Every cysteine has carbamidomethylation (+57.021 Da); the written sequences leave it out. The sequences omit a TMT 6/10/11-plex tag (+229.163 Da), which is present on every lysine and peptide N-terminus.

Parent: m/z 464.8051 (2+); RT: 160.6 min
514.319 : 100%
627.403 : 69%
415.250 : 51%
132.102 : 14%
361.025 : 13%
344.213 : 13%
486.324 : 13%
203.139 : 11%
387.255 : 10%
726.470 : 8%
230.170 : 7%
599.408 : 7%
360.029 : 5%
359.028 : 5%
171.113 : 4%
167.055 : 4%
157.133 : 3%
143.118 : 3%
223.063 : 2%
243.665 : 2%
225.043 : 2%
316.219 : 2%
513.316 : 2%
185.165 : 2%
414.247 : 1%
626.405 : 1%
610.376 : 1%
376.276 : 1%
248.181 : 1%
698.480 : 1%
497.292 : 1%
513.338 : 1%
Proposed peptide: NAVIVAL (firm)
Modified residues: only the fixed ones
Chemical formula: C40[13C]4H78N9[15N]O11
Precursor error: +0.0 ppm
Backbone bonds with an ion: 6 of 6
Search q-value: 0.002
Protein: Ubiquitin-conjugating enzyme E2 K (UBE2K, P61086)
Labelled peaks:
ion	m/z
y1	132.102
y2	203.139
b1	344.213
b2	415.250
b3	514.319
b4	627.403
b5	726.470
b3-NH3	497.292
b4-NH3	610.376
a1	316.219
a2	387.255
a3	486.324
a4	599.408
a5	698.480
AV-CO internal	143.118
AV internal	171.113
whole tag	230.170

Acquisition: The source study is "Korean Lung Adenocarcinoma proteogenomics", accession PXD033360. Taxon: Homo sapiens. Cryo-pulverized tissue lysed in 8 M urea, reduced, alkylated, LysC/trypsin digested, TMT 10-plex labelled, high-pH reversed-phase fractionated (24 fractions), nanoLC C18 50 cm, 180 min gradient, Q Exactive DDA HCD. Cleavage enzyme: trypsin. MS2 spectra: HCD, acquired on Q Exactive.